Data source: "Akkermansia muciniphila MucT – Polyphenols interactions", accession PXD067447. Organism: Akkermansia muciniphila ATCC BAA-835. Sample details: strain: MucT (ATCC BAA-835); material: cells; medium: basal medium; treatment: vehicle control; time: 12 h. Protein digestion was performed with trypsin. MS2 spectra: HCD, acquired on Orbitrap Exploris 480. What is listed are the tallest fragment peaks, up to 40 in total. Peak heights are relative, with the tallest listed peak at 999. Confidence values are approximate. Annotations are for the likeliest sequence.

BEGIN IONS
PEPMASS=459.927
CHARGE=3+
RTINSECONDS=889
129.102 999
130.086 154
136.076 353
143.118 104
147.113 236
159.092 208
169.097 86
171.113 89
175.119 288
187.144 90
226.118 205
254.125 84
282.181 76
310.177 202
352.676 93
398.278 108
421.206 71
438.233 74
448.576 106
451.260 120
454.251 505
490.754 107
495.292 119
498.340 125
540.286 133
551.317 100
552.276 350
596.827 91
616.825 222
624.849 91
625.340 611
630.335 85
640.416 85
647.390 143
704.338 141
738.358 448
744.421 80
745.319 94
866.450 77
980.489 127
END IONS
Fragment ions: 147.11: y1, 310.18: y2, 438.23: y3, 552.28: y4, 738.36: y5, 866.45: y6, 980.49: y7, 490.75: y7^2, 540.29: y8^2, 596.83: y9^2, 625.34: y10^2, 398.28: b4, 640.42: b6, 129.10: y1-H2O, 130.09: y1-NH3, 421.21: y3-NH3, 616.83: y10-NH3^2, 169.10: b2-NH3, 282.18: b3-NH3, 495.29: b5-NH3, 454.25: precursor-NH3^3, 143.12: internal-GL-CO, 171.11: internal-GL, 136.08: imm. Y, 159.09: imm. W
Best hit: KGLVNKWNQYK - secure
PTMs: none; Elemental formula: C64H100N18O16; Intensity explained: 75%; Bond coverage: 10 of 10; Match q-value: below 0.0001; From protein: NADH-quinone oxidoreductase subunit I (nuoI, B2ULY5); Protein's organism: Akkermansia muciniphila; Observed mass: 1376.759 Da; Order taken from the database: none